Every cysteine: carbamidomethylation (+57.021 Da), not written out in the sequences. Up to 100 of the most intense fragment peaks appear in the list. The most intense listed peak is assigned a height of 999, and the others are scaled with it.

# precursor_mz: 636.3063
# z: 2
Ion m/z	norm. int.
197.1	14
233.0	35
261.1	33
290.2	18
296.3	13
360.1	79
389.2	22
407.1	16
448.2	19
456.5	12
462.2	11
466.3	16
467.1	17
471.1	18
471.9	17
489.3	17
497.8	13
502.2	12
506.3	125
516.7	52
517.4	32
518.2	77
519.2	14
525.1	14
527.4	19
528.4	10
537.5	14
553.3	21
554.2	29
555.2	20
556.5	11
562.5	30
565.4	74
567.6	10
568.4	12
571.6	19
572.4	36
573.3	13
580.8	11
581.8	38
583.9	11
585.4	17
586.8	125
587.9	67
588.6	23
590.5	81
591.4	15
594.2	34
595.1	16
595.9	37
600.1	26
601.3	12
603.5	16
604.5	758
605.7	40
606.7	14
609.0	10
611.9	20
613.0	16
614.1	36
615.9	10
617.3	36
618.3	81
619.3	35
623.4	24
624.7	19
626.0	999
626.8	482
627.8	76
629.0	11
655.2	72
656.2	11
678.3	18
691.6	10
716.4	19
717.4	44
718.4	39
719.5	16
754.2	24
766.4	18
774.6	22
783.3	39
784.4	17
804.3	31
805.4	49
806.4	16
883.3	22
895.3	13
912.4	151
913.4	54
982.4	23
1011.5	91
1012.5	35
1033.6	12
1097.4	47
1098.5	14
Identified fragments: y7 at 912.4, y8(2+) at 506.3, y8 at 1011.5, b3 at 360.1, y4 at 518.2, y5 at 655.2, y7 isotope at 913.4, b9 at 1097.4, y6 at 783.3, b5 at 617.3, a2 at 233.0, y8 isotope at 1012.5, b2 at 261.1, b5-NH3 at 600.1, b6 at 754.2, b8 at 982.4, b7 at 883.3, y3 at 389.2, y6 isotope at 784.4, y4 isotope at 519.2, b9 isotope at 1098.5, b5-NH3 isotope at 601.3, y5 isotope at 656.2
Leading candidate: M[Oxidation]LVEQHEVDR [very high]
Modified residues: oxidation on M1
Chemical formula: C52H86N16O19S
Monoisotopic mass: 1270.5976 Da
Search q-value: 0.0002
Protein match: Uncharacterized protein (CHLRE_17g726300v5, A8J6P9)
Residues: 25-34
Observed mass: 1270.598 Da
Order taken from the database: M1-L2

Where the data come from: Sample organism: Chlamydomonas reinhardtii. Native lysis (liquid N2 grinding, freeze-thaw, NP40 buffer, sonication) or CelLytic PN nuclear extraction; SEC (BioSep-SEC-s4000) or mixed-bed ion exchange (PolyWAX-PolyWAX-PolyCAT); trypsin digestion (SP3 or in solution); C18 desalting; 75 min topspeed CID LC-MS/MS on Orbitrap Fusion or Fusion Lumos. Experimental condition: run type: fraction series; strain: UTEX 2337 (cell wall-less); material: whole cells; extract: nuclear extract (CelLytic PN kit); method: size exclusion fractionation (BioSep-SEC-s4000), Orbitrap Fusion; fraction: 14. Proteolysis: trypsin. Expect fragment mass errors of up to 0.5 m/z.